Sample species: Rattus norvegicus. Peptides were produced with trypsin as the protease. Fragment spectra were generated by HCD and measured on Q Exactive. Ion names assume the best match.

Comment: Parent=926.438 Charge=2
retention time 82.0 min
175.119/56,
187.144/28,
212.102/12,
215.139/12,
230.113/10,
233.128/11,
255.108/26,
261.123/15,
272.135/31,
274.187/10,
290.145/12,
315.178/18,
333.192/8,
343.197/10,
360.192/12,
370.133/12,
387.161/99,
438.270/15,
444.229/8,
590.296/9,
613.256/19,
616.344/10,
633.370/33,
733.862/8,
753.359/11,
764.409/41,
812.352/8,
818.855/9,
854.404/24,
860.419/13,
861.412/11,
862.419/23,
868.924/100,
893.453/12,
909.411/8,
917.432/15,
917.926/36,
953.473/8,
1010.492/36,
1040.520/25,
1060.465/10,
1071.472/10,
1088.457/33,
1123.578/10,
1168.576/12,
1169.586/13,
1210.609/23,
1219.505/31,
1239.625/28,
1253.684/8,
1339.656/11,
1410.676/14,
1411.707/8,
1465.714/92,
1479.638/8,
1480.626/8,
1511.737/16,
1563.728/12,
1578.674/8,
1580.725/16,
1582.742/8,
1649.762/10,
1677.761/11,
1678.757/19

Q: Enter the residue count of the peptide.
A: Residue count: 15.

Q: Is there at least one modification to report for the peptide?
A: None to report.

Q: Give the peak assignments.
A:
mz,ion
868.924,y14++
387.161,b3
1465.714,y12
175.119,y1
764.409,y6
917.926,precursor-NH3++
633.370,y5
1088.457,b9
1219.505,b10
272.135,b2
1239.625,y10
255.108,b2-NH3
1040.520,y8
613.256,b5
1678.757,b14 isotope
1580.725,y13
917.432,precursor-H2O++
261.123,internal PY
1169.586,y9 isotope
860.419,y14-NH3++
370.133,b3-NH3
893.453,y7
360.192,internal PYV
1168.576,y9
1563.728,y13-NH3
1677.761,b14
233.128,internal PY-CO
1060.465,a9
274.187,y2
1649.762,a14
616.344,y5-NH3
1578.674,b13
812.352,b7

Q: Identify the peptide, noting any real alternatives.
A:
1) DRDPEAQFEMPYVVR - 99%

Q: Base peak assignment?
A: For m/z 868.924, the assignment is y14++: the last 14 residues (RDPEAQFEMPYVVR), charge 2+.